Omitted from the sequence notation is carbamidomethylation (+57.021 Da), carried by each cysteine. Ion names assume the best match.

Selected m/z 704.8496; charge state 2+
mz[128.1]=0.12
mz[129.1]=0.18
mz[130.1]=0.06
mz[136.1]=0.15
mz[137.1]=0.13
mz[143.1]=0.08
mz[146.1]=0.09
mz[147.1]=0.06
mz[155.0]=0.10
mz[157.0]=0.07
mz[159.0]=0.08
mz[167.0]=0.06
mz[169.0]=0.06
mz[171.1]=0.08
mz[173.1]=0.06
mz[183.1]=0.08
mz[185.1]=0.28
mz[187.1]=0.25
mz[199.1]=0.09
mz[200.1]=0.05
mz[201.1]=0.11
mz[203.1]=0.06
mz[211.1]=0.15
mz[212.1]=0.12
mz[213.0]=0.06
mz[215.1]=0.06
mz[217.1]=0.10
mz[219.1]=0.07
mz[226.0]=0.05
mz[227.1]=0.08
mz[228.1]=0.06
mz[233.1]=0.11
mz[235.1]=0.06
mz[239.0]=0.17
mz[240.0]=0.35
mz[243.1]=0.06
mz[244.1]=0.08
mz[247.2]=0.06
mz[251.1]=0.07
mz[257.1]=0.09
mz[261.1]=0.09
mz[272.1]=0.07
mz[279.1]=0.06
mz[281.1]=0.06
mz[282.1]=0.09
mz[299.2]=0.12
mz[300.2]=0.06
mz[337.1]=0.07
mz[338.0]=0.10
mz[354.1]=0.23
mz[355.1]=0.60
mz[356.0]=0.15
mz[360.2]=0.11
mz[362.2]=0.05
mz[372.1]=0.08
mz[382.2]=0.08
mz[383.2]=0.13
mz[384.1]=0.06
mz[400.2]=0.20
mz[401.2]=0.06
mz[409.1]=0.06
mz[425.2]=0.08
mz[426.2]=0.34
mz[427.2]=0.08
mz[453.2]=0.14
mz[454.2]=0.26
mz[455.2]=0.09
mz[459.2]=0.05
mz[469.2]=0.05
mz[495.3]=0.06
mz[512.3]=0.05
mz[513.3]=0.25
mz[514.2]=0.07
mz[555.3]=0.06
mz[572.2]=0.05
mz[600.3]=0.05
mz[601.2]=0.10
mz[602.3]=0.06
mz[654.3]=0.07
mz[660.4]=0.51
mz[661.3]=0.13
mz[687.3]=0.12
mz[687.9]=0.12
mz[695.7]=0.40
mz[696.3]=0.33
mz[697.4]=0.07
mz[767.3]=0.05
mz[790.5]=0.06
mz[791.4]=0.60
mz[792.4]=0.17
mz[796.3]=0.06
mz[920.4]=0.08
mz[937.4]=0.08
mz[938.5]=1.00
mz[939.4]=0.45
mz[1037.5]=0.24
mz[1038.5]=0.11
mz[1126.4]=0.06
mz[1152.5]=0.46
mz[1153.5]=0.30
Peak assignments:
185.1  y1
299.2  y2
400.2  y3
513.3  y4
660.4  y5
791.4  y6
938.5  y7
1037.5  y8
1152.5  y9
257.1  b2
372.1  b3
167.0  y1-H2O
281.1  y2-H2O
282.1  y2-NH3
382.2  y3-H2O
383.2  y3-NH3
495.3  y4-H2O
920.4  y7-H2O
239.0  b2-H2O
240.0  b2-NH3
354.1  b3-H2O
355.1  b3-NH3
453.2  b4-H2O
454.2  b4-NH3
600.3  b5-H2O
601.2  b5-NH3
695.7  parent-H2O++
356.0  b3-NH3 13C
401.2  y3 13C
455.2  b4-NH3 13C
514.2  y4 13C
661.3  y5 13C
792.4  y6 13C
939.4  y7 13C
1038.5  y8 13C
1153.5  y9 13C
Rank 1: QQDVFMFLTNR(+10)
How sure: near certain, 99%
Chemical formula: C56[13C]6H95N13[15N]4O18S
Calculated mass: 1407.6844 Da
Precursor error: +0.1 ppm
Matched intensity: 59%
Backbone bonds with an ion: 9 of 10
Protein match: Procollagen-lysine,2-oxoglutarate 5-dioxygenase 1 (PLOD1, Q02809)
Location: 489-499
Protein's organism: Homo sapiens
Neutral mass: 1407.685 Da

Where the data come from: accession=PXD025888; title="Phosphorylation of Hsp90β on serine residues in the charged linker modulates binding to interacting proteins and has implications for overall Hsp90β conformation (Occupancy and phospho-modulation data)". The sample material stems from Homo sapiens. Instrument used: Orbitrap Fusion. Fragments were measured at unit resolution, so match them within 0.5 m/z.